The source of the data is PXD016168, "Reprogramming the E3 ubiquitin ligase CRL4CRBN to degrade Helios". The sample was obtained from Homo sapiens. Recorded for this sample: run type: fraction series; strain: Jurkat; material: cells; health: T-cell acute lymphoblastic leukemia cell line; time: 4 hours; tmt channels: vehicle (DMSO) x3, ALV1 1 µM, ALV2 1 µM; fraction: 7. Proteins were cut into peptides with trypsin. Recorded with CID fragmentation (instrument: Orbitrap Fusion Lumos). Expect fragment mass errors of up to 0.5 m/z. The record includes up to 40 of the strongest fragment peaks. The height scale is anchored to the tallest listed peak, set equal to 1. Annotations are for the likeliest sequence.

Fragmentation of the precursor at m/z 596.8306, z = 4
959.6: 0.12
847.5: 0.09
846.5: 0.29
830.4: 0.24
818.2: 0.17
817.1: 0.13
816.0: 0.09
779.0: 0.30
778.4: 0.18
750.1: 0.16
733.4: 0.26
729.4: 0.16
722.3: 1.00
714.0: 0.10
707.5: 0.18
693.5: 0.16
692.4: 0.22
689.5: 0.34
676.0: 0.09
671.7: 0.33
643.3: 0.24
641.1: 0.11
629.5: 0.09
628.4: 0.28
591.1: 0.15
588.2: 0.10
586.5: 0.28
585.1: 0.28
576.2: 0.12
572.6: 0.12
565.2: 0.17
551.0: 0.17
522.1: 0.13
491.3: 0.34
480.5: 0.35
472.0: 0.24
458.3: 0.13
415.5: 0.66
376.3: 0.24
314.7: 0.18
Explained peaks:
959.6  y6
480.5  y6 2+
586.5  y8 2+
671.7  y10 2+
722.3  y11 2+
778.4  y12 2+
565.2  y13 3+
458.3  b2
692.4  b4
415.5  b5 2+
472.0  b6 2+
551.0  b8 2+
643.3  y9 2+ or y15 3+
Top candidate: [+229.1629]-IDSFHITGLPDNSEK[+229.1629]PR [99%]
Mods: a TMT 6/10/11-plex tag on the N-terminus and a TMT 6/10/11-plex tag on K15 | Elemental formula: C100[13C]8H172N26[15N]2O32 | Intensity explained: 45% | Bond coverage: 8 of 16 | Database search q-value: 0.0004 | Species: Homo sapiens | Observed mass: 2383.293 Da | Order taken from the database: I1-D2, S3-F4, P10-D11, N12-R17